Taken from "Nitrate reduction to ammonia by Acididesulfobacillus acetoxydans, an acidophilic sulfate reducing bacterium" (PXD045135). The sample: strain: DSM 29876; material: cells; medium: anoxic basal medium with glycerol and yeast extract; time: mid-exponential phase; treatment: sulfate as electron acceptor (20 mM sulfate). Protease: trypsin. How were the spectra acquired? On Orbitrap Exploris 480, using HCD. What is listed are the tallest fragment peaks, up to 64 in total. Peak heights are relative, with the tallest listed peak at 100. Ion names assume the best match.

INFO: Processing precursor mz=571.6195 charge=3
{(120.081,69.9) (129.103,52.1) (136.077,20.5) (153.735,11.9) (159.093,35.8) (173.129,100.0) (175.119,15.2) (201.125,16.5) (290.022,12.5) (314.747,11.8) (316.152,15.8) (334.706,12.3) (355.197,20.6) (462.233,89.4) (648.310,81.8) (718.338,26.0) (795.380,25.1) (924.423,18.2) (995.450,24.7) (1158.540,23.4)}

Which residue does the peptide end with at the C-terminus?
Arginine (R)

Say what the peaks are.
  120.081 immonium F
  136.077 immonium Y
  159.093 immonium W
  173.129 a2
  175.119 y1
  201.125 b2
  355.197 b4
  462.233 y4
  648.310 y5
  795.380 y6
  924.423 y7
  995.450 y8
  1158.540 y9

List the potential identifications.
SIPGTVYAEFWGTER, 0.99